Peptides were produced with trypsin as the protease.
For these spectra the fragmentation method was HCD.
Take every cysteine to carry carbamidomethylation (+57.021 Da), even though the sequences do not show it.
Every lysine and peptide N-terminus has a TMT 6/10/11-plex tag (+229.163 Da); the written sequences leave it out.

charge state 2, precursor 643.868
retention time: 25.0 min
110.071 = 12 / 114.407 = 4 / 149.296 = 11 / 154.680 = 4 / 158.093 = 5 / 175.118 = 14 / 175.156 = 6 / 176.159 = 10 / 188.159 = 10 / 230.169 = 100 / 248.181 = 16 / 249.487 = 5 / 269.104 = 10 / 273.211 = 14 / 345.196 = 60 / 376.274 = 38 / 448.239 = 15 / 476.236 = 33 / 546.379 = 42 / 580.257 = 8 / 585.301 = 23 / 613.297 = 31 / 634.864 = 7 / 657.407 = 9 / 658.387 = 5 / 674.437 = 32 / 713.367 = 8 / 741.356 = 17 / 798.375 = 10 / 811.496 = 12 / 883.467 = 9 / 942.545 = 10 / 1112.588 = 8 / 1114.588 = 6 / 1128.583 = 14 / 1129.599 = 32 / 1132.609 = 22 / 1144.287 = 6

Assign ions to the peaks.
376.274 (y1 +K) | 546.379 (y3 +GL) | 674.437 (y4 +Q) | 811.496 (y5 +H) | 942.545 (y6 +M) | 345.196 (b1 +D) | 476.236 (b2 +M) | 613.297 (b3 +H) | 741.356 (b4 +Q) | 798.375 (b5 +G) | 657.407 (y4-NH3) | 448.239 (a2) | 585.301 (a3) | 634.864 (parent-H2O++) | 269.104 (int. MH) | 110.071 (H immonium) | 230.169 (cleaved tag)

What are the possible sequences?
#1 DMHQGLK (99%)

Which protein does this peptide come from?
Transmembrane and coiled-coil domains protein 1 (TMCC1, O94876, Homo sapiens), residues 324 to 330; it is shared, with other genes numbering 1.